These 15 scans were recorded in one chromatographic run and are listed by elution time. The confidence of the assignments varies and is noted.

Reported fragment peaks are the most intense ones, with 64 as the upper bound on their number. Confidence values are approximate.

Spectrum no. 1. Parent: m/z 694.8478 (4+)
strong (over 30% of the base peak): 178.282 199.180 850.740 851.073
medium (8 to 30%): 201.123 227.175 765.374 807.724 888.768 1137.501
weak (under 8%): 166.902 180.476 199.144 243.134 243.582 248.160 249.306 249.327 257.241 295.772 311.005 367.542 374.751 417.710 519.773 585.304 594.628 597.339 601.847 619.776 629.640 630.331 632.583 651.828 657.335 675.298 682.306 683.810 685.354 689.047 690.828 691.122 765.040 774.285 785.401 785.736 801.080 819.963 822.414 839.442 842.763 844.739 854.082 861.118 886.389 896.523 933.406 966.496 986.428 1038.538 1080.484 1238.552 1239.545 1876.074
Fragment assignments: [(248.16, "y2 +TK"), (933.41, "y8"), (1080.48, "y9 +F"), (1137.50, "y10 +G"), (1238.55, "y11 +T"), (619.78, "y11(2+)"), (683.81, "y12(2+) +Q"), (765.04, "y21(3+)"), (807.72, "y22(3+) +Q"), (850.74, "y23(3+) +E"), (227.18, "b2 +LL"), (675.30, "y12-17(2+)"), (199.18, "a2"), (765.37, "y21(3+) isotope"), (851.07, "y23(3+) isotope"), (1239.55, "y11 isotope")]
Candidates:
- LLEQGVRPIDAAFQTGFSDQSHMTK: fairly confident, 90%
PTMs: none | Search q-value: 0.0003 | Protein: Uncharacterized HTH-type transcriptional regulator YbfI (ybfI, O31449)

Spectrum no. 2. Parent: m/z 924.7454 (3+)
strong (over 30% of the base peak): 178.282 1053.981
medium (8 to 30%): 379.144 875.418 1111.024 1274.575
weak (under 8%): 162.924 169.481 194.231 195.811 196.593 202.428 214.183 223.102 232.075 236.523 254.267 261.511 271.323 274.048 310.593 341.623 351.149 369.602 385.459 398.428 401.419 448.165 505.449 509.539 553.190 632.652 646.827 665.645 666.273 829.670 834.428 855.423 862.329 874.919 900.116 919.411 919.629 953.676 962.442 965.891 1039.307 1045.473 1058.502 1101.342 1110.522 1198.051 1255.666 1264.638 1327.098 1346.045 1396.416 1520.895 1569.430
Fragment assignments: [(1058.50, "y9"), (1274.58, "y11 +ES"), (874.92, "y15(2+)"), (1053.98, "y18(2+) +PSC[+71.0371]"), (1110.52, "y19(2+) +L"), (232.08, "b2 +C[+71.0371]G"), (379.14, "b3 +F"), (553.19, "b4 +C[+71.0371]"), (666.27, "b5 +L"), (1045.47, "y18-17(2+)"), (351.15, "a3"), (875.42, "y15(2+) isotope"), (1111.02, "y19(2+) isotope")]
Candidates:
- C[+71.0371]GFC[+71.0371]LPSC[+71.0371]PTYIESGFQETHSPR: fairly confident, 90%
Protein: Probable glycolate oxidase iron-sulfur subunit (glcF, P94534)

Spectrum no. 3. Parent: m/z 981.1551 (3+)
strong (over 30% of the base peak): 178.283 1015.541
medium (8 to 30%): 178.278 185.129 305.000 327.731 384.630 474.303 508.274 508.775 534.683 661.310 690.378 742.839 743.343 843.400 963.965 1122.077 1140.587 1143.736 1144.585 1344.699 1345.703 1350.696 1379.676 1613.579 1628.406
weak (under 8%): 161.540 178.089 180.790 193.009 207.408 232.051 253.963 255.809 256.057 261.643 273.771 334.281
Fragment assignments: [(474.30, "y4"), (690.38, "y6 +SE"), (1015.54, "y9 +PDI"), (508.27, "y9(2+)"), (1144.59, "y10 +E"), (1344.70, "y12 +SL"), (185.13, "b2 +AI"), (661.31, "b13(2+)"), (742.84, "b14(2+) +Y"), (963.97, "b18(2+)"), (743.34, "b14(2+) isotope"), (1345.70, "y12 isotope")]
Candidates:
- AIADGVQQTEHGNYLSLEPDISESIVR: fairly confident, 90%
PTMs: none | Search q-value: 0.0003 | Protein: Flagellar biosynthesis protein FlhA (flhA, P35620)

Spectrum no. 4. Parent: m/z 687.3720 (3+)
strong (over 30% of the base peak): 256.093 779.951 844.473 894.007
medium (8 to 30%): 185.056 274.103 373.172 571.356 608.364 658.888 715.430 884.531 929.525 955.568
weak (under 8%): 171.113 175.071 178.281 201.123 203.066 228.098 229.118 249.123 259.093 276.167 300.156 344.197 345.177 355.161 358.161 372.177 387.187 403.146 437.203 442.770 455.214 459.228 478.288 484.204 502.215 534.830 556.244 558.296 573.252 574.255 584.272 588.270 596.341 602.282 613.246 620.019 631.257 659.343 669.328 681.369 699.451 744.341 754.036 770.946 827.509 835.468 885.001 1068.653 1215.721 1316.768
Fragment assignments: [(955.57, "y8"), (478.29, "y8(2+)"), (1068.65, "y9 +L"), (534.83, "y9(2+)"), (1215.72, "y10 +F"), (608.36, "y10(2+)"), (1316.77, "y11 +T"), (658.89, "y11(2+)"), (744.34, "b7"), (681.37, "precursor-18(3+)")]
Candidates:
- (pyro)-QNSFGRATFLPLSVIRDR: tentative, 60%

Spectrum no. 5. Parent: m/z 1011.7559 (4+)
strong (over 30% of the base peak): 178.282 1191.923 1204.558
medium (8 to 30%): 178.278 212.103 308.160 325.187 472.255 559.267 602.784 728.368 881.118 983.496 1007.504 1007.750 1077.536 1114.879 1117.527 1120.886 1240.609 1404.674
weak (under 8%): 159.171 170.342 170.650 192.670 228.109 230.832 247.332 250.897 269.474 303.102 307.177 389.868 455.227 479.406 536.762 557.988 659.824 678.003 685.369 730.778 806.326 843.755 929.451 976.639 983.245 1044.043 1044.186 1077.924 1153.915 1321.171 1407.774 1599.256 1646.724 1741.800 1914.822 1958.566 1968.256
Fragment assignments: [(728.37, "y7"), (1117.53, "y10 +PYE"), (559.27, "y10(2+)"), (1204.56, "y11 +S"), (602.78, "y11(2+)"), (1404.67, "y13 +SI"), (1044.04, "y19(2+)"), (1240.61, "y33(3+)"), (983.25, "y35(4+) +PL"), (212.10, "b2 +NP"), (325.19, "b3 +L"), (472.26, "b4 +F"), (685.37, "b6 +NV"), (307.18, "b3-18"), (308.16, "b3-17"), (455.23, "b4-17"), (1077.54, "b19-18(2+)"), (1007.50, "precursor-17(4+)"), (983.50, "y35(4+) isotope"), (1007.75, "precursor-17(4+) isotope")]
Candidates:
- NPLFNVMVTTENPDKEQLTLQNLSISPYEAHQGTSK: fairly confident, 90%
PTMs: none | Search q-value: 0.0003 | Protein: Surfactin synthase subunit 2 (srfAB, Q04747)

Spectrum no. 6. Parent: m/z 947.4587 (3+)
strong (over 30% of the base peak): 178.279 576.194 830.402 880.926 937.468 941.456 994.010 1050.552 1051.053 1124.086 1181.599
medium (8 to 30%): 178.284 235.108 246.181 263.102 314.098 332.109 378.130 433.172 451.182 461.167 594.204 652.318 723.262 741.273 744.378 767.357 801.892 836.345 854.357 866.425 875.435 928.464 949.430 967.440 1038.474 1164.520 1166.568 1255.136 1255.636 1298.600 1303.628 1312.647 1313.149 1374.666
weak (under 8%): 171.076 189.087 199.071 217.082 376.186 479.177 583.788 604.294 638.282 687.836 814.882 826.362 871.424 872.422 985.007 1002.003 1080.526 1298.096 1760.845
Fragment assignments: [(246.18, "y2 +VK"), (604.29, "y5 +NED"), (767.36, "y6 +Y"), (866.43, "y7 +V"), (1038.47, "y9 +GD"), (1166.57, "y10 +K"), (583.79, "y10(2+)"), (1303.63, "y11 +H"), (652.32, "y11(2+)"), (1374.67, "y12 +A"), (687.84, "y12(2+)"), (744.38, "y13(2+) +I"), (801.89, "y14(2+) +D"), (830.40, "y15(2+) +G"), (1760.85, "y16 +T"), (880.93, "y16(2+)"), (937.47, "y17(2+) +L"), (994.01, "y18(2+) +L"), (1050.55, "y19(2+) +L"), (1124.09, "y20(2+) +F"), (1181.60, "y21(2+) +D"), (1255.14, "y22(2+) +F"), (1312.65, "y23(2+) +D"), (875.44, "y23(3+)"), (217.08, "b2 +ES"), (332.11, "b3 +D"), (479.18, "b4 +F"), (594.20, "b5 +D"), (741.27, "b6 +F"), (854.36, "b7 +L"), (967.44, "b8 +L"), (1080.53, "b9 +L"), (1298.10, "b23(2+)"), (928.46, "y17-18(2+)"), (985.01, "y18-18(2+)"), (199.07, "b2-18"), (314.10, "b3-18"), (461.17, "b4-18"), (576.19, "b5-18"), (723.26, "b6-18"), (836.35, "b7-18"), (949.43, "b8-18"), (189.09, "a2"), (451.18, "a4"), (826.36, "a7"), (941.46, "precursor-18(3+)"), (235.11, "int(DF-28)"), (263.10, "int(DF)"), (376.19, "int(DFL)"), (378.13, "int(DFD)"), (1051.05, "y19(2+) isotope"), (1255.64, "y22(2+) isotope"), (1298.60, "b23(2+) isotope"), (1313.15, "y23(2+) isotope")]
Candidates:
- ESDFDFLLLTGDIAHKGDVYNEDVK: confident, 99%
PTMs: none | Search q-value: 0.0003 | Protein: Uncharacterized metallophosphoesterase-like protein YydB (yydB, Q45600)

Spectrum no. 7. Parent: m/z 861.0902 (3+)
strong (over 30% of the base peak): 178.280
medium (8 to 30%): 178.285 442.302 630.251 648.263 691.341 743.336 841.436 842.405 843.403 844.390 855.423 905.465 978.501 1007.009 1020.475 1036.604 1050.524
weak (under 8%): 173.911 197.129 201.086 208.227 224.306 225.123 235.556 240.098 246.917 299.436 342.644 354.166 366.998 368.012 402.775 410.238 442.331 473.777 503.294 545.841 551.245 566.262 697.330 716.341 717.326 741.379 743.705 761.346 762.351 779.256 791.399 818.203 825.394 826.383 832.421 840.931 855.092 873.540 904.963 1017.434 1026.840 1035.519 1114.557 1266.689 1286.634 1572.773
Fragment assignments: [(691.34, "y12(2+)"), (791.40, "y14(2+) +TV"), (840.93, "y15(2+) +V"), (904.96, "y16(2+) +Q"), (978.50, "y17(2+) +F"), (1007.01, "y18(2+) +G"), (1050.52, "y19(2+) +S"), (1114.56, "y20(2+) +Q"), (225.12, "b2 +(pyro)-QL"), (354.17, "b3 +E"), (832.42, "y15-17(2+)"), (551.25, "b5-18"), (197.13, "a2"), (855.09, "precursor-18(3+)"), (855.42, "precursor-17(3+)"), (841.44, "y15(2+) isotope"), (905.47, "y16(2+) isotope")]
Candidates:
- (pyro)-QLEQSGFQVTVSSMSDFKPNQLK: fairly confident, 90%
PTMs: cyclisation to pyroglutamate on the N-terminus | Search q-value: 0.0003 | Protein: Sulfite reductase [NADPH] flavoprotein alpha-component (cysJ, O32214)

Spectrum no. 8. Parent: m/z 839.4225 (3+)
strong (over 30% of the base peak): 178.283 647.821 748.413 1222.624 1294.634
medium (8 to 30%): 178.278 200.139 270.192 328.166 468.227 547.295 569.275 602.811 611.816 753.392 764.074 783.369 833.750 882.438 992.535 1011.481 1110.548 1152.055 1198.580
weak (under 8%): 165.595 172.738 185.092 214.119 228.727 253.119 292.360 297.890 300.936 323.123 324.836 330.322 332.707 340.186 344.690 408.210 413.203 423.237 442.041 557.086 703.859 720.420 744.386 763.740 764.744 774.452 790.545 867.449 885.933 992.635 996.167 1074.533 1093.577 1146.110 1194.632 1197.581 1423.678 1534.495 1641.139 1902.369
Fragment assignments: [(468.23, "y3 +C[+71.0371]FK"), (569.28, "y4 +T"), (783.37, "y6 +DV"), (882.44, "y7 +V"), (1011.48, "y8 +E"), (1110.55, "y9 +V"), (1197.58, "y10 +S"), (1294.63, "y11 +P"), (647.82, "y11(2+)"), (1423.68, "y12 +E"), (270.19, "b2 +LR"), (748.41, "b6"), (423.24, "b7(2+) +P"), (992.54, "b8 +F"), (1093.58, "b9 +T"), (547.30, "b9(2+)"), (1222.62, "b10 +E"), (611.82, "b10(2+)"), (703.86, "b12(2+) +PS"), (753.39, "b13(2+) +V"), (867.45, "b15(2+) +EV"), (602.81, "b10-18(2+)"), (744.39, "b13-18(2+)"), (720.42, "a6"), (1194.63, "a10"), (833.75, "precursor-17(3+)"), (185.09, "int(PS)"), (413.20, "int(EPSV)"), (1198.58, "y10 isotope")]
Candidates:
- LRPSFFPFTEPSVEVDVTC[+71.0371]FK: fairly confident, 90%
Protein: Phenylalanine--tRNA ligase alpha subunit (pheS, P17921)

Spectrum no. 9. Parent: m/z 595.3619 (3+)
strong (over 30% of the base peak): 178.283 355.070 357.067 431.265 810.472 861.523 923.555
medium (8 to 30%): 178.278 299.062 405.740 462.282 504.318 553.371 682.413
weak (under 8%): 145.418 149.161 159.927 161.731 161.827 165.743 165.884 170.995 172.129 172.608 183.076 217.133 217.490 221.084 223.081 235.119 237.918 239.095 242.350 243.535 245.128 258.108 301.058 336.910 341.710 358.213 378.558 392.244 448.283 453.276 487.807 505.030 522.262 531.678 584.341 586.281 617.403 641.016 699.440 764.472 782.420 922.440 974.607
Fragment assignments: [(504.32, "y4"), (617.40, "y5 +L"), (764.47, "y6 +F"), (861.52, "y7 +P"), (431.27, "y7(2+)"), (974.61, "y8 +L"), (487.81, "y8(2+)"), (553.37, "b5"), (682.41, "b6 +E"), (341.71, "b6(2+)"), (810.47, "b7 +Q"), (405.74, "b7(2+)"), (923.56, "b8 +L"), (462.28, "b8(2+)"), (584.34, "b10(2+) +PF"), (453.28, "b8-18(2+)"), (217.13, "int(PF-28)"), (245.13, "int(PF)"), (258.11, "int(EQ)"), (358.21, "int(LPF)")]
Candidates:
- KPITIEQLPFLPFIK: confident, 99%
PTMs: none | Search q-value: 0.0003 | Protein: Uncharacterized HTH-type transcriptional regulator YraN (yraN, O07906)

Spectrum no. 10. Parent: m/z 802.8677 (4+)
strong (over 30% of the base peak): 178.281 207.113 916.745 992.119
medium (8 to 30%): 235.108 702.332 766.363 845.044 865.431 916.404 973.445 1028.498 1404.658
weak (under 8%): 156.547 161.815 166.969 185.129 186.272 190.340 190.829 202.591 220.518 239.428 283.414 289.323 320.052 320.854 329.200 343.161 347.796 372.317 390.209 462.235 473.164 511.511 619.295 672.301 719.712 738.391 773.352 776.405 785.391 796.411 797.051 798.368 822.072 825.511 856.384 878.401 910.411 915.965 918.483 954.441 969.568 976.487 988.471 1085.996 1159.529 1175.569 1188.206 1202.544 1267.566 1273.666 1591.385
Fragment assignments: [(619.30, "y5"), (766.36, "y6 +F"), (865.43, "y7 +V"), (1028.50, "y8 +Y"), (1175.57, "y9 +F"), (702.33, "y11(2+) +PM"), (1202.54, "y21(2+)"), (845.04, "y22(3+) +E"), (916.40, "y24(3+) +DV"), (992.12, "y27(3+) +GGL"), (235.11, "b2 +SF"), (462.24, "b5 +GGL"), (207.11, "a2"), (798.37, "precursor-18(4+)"), (343.16, "int(GGLD)")]
Candidates:
- SFGGLDVESFGVSHDAAEPMFYVFHYSGR: fairly confident, 90%
PTMs: none | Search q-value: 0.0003 | Protein: Exodeoxyribonuclease YycJ (yycJ, C0SP91)

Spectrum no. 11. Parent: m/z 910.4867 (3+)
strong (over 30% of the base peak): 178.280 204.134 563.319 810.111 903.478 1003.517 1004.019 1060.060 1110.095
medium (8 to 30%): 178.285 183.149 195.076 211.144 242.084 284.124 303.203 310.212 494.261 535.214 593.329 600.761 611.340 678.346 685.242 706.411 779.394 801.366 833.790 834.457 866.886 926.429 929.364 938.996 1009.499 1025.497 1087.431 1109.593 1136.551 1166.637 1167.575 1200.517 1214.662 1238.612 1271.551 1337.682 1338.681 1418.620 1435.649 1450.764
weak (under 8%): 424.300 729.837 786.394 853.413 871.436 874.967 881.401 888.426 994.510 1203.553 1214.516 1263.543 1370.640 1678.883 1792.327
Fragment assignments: [(853.41, "y7"), (1167.58, "y11"), (1238.61, "y12 +A"), (1337.68, "y13 +V"), (1450.76, "y14 +L"), (874.97, "y17(2+) +ANL"), (903.48, "y18(2+) +G"), (939.00, "y19(2+) +A"), (1003.52, "y20(2+) +E"), (1060.06, "y21(2+) +I"), (1109.59, "y22(2+) +V"), (1214.66, "y24(2+) +PL"), (810.11, "y24(3+)"), (833.79, "y25(3+) +A"), (611.34, "b6"), (994.51, "y20-18(2+)"), (284.12, "b3-18"), (494.26, "b5-18"), (593.33, "b6-18"), (706.41, "b7-18"), (310.21, "int(PLV)"), (1004.02, "y20(2+) isotope"), (1110.10, "y22(2+) isotope"), (1338.68, "y13 isotope")]
Candidates:
- ETAPLVIEAGANLLVAGSAVYGQSDRK: fairly confident, 90%
PTMs: none | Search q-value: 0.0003 | Protein: Ribulose-phosphate 3-epimerase (rpe, O34557)

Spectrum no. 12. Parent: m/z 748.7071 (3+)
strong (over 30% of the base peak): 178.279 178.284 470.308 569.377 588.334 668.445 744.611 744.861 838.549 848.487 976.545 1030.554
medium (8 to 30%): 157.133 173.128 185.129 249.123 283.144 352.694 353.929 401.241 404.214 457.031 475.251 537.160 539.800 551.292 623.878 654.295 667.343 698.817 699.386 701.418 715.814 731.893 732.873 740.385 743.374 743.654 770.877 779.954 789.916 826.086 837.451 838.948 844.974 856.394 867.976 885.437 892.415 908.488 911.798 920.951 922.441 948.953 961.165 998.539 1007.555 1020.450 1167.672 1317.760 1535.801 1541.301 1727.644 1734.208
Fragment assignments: [(404.21, "y4"), (475.25, "y5 +A"), (588.33, "y6 +L"), (701.42, "y7 +L"), (848.49, "y8 +F"), (976.55, "y10 +GA"), (922.44, "y18(2+)"), (401.24, "b4")]
Candidates:
- VSTIC[+71.0371]IGM[+15.9949]AASM[+15.9949]GAFLLAAGEK: fairly confident, 90%
Protein: ATP-dependent Clp protease proteolytic subunit (clpP, P80244)

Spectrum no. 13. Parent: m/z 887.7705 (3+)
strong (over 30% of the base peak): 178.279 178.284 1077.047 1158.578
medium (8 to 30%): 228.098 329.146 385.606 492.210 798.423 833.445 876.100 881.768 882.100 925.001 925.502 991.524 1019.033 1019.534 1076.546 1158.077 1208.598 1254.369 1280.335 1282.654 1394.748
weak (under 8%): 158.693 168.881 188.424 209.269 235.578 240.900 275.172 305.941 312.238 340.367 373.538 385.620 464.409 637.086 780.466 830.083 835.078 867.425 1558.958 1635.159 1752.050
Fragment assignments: [(275.17, "y3 +GAK"), (1394.75, "y12"), (925.00, "y17(2+)"), (1019.03, "y19(2+) +GM"), (1076.55, "y20(2+) +D"), (1158.08, "y21(2+) +Y"), (1208.60, "y22(2+) +T"), (835.08, "y23(3+) +S"), (228.10, "b3-18"), (329.15, "b4-18"), (492.21, "b5-18"), (881.77, "precursor-18(3+)"), (882.10, "precursor-17(3+)"), (925.50, "y17(2+) isotope"), (1019.53, "y19(2+) isotope"), (1077.05, "y20(2+) isotope"), (1158.58, "y21(2+) isotope")]
Candidates:
- GTSTYDGMALAQAIIEYVHDHIGAK: fairly confident, 90%
PTMs: none | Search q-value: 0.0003 | Protein: DNA mismatch repair protein MutS (mutS, P49849)

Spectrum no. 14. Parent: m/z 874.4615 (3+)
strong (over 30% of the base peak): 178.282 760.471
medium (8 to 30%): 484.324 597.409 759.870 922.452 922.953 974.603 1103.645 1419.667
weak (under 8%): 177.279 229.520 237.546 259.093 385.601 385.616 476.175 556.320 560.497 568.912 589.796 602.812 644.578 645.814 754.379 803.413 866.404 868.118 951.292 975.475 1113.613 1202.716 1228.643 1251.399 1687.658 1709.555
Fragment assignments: [(484.32, "y4"), (597.41, "y5 +I"), (760.47, "y6 +Y"), (974.60, "y8 +TI"), (1103.65, "y9 +E"), (1202.72, "y10 +V"), (975.48, "b9"), (1419.67, "b13")]
Candidates:
- AVEGLNDYLSVEEVETIYIPLVR: fairly confident, 90%
PTMs: none | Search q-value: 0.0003 | Protein: Pantothenate kinase (coaA, P54556)

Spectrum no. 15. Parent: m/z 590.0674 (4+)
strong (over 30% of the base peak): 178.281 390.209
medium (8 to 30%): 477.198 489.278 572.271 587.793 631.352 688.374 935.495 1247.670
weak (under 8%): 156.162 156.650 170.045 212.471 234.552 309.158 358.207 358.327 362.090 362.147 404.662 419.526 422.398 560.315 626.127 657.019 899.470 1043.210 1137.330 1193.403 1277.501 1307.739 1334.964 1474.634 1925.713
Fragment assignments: [(390.21, "y4"), (489.28, "y5 +V"), (560.32, "y6 +A"), (631.35, "y7 +A"), (688.37, "y8 +G"), (899.47, "b17(2+)")]
Candidates:
- SKEGFQPLQELAEVLGAAVGASR: tentative, 60%

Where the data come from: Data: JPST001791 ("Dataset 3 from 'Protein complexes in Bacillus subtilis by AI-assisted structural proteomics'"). The sample was sourced from Bacillus subtilis subsp. subtilis str. 168. Cells crosslinked in suspension with DSSO, lysed; soluble proteome fractionated by protein SEC into pools; tryptic digestion; crosslinked peptides enriched by SCX and separated by peptide SEC; Orbitrap Fusion Lumos or Q Exactive HF LC-MS/MS. Experimental condition: strain: 168; material: cells, soluble proteome; treatment: in-cell crosslinking with DSSO; extract: crosslinked peptides enriched by cation exchange and size exclusion chromatography. The protein sample was treated with trypsin for digestion. Recorded on Orbitrap Fusion Lumos.